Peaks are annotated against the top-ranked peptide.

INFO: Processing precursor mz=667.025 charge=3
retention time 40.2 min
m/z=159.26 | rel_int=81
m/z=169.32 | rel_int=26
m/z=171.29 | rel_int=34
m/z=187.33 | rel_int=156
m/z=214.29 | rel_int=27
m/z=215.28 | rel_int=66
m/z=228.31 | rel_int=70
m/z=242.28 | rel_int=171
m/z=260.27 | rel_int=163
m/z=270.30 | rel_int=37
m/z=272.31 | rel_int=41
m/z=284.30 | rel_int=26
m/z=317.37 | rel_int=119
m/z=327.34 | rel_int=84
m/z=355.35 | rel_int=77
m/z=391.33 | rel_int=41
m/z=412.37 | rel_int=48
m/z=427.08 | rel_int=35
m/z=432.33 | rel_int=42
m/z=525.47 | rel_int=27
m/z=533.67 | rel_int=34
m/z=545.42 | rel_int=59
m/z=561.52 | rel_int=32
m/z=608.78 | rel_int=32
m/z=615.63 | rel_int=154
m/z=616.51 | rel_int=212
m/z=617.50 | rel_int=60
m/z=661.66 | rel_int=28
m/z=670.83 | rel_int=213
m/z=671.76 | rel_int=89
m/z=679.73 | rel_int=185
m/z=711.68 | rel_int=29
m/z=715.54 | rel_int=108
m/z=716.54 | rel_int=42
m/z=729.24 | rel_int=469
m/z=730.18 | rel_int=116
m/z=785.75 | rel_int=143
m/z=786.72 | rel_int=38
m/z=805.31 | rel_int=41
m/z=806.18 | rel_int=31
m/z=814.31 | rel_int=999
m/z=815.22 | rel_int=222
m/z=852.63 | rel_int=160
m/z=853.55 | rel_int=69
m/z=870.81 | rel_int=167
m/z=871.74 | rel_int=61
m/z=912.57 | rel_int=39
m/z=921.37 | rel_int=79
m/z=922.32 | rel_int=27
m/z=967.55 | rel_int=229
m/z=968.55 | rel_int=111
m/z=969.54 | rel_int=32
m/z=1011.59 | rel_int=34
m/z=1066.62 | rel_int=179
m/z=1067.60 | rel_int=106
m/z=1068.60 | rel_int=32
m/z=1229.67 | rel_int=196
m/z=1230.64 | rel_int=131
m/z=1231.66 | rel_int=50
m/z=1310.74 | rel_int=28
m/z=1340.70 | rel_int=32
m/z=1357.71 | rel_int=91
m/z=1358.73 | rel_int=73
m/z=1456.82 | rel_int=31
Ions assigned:
b2 159.26
b4 2+ 187.33
y2-H2O 228.31
b3-H2O 242.28
b3 260.27
y3 317.37
b4-H2O 355.35
b5-H2O 412.37
y8 2+ 427.08
y4 432.33
y5 545.42
y11 2+ 615.63
y6 616.51
y6 13C 617.50
y12-H2O 2+ or y12-NH3 2+ 670.83
y12 2+ 679.73
y7 715.54
y7 13C 716.54
y13 2+ 729.24
y14 2+ 785.75
y15 2+ 814.31
y8 852.63
y8 13C 853.55
y16 2+ 870.81
y17 2+ 921.37
y9 967.55
y9 13C 968.55
y10 1066.62
y10 13C 1067.60
y11 1229.67
y11 13C 1230.64
y12 1357.71
y12 13C 1358.73
y13 1456.82
Call: SATIGIVQYVDHVALDAAR (prob. 0.99)
Mods: none; Calculated mass: 1998.0534 Da; Intensity explained: 78%; Bonds covered: 15 of 18; Order taken from the database: S1-A2, A17-R19

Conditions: Experimental condition: organism: enrichment culture (Acetobacterium wieringae and Comamonas sp.); material: cells; medium: H2/bicarbonate minimal medium; treatment: isoprene; time: 10 days. The sample was digested using trypsin. Measured on Orbitrap Fusion Lumos (HCD). MS2 resolution: low (0.5 m/z tolerance).